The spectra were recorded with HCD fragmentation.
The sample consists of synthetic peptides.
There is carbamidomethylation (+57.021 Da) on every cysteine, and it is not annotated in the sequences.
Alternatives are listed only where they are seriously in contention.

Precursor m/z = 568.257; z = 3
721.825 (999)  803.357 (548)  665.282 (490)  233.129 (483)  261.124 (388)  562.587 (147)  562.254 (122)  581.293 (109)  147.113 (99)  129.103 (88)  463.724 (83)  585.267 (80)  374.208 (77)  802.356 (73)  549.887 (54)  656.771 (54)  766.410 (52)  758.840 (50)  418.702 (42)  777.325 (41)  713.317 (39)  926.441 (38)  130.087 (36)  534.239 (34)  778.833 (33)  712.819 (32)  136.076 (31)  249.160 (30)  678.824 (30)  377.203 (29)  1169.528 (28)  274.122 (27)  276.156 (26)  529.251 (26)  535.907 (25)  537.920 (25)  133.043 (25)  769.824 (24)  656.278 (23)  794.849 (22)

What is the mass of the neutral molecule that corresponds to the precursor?
The calculation (m/z − 1.00728) × 3 returns 1701.749 Da.

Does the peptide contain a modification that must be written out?
No reportable modification.

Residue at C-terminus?
The residue is lysine (K).

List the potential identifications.
PYICNECGKGFTEK
Confidence in the match: high

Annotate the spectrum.
y1-H2O+ at 129.103, y1-NH3+ at 130.087, imm. C(cam) at 133.043, imm. Y at 136.076, y1+ at 147.113, a2+ at 233.129, b2+ at 261.124, internal IC at 274.122, y2+ at 276.156, b3+ at 374.208, y3+ at 377.203, y8++ at 463.724, b4+ at 534.239, y13+++ at 535.907, prec-H2O+++ at 562.254, prec-NH3+++ at 562.587, y5+ at 581.293, y10++ at 585.267, y11-H2O++ at 656.278, y11-NH3++ at 656.771, y11++ at 665.282, y12-H2O++ at 712.819, y12-NH3++ at 713.317, y12++ at 721.825, y7+ at 766.410, b13-H2O++ at 769.824, b6+ at 777.325, b13++ at 778.833, y13-NH3++ at 794.849, y13++ at 803.357, y8+ at 926.441, y10+ at 1169.528